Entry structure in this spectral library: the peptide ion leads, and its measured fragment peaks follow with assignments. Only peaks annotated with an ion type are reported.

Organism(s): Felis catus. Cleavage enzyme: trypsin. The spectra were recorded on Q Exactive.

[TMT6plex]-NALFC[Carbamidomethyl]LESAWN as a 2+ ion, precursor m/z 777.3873
102.0549 11 imm. E
120.0807 34 imm. F
133.0428 16 imm. C(cam)
159.0913 100 imm. W
230.1696 40 whole tag
302.1124 24 y2-NH3
319.1389 7 y2
344.2117 7 b1
387.2538 5 a2
415.2490 22 b2
500.3367 5 a3
528.3327 32 b3
675.4003 27 b4
835.4332 29 b5
948.5139 11 b6
1077.5610 13 b7
1164.5806 8 b8
Certainty: confident, 99%

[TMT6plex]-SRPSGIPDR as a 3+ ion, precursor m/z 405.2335
112.0873 15 imm. R-NH3
158.0924 11 y1-NH3
175.1191 100 y1
194.1031 5 y3^2
213.0867 11 PD internal
230.1705 67 whole tag
237.1556 12 b2^2
242.1142 3 PSG internal
273.1206 3 y2-NH3
285.6779 2 b3^2
290.1470 2 y2
317.2028 3 b1
357.7066 14 b5^2
370.1738 16 y3-NH3
387.2000 36 y3
399.2289 8 parent-H2O^3
414.2508 15 b6^2
456.2760 18 b2-NH3
557.3036 5 y5
644.3362 4 y6
697.3821 15 b5-NH3
741.3843 11 y7
Certainty: confident, 99%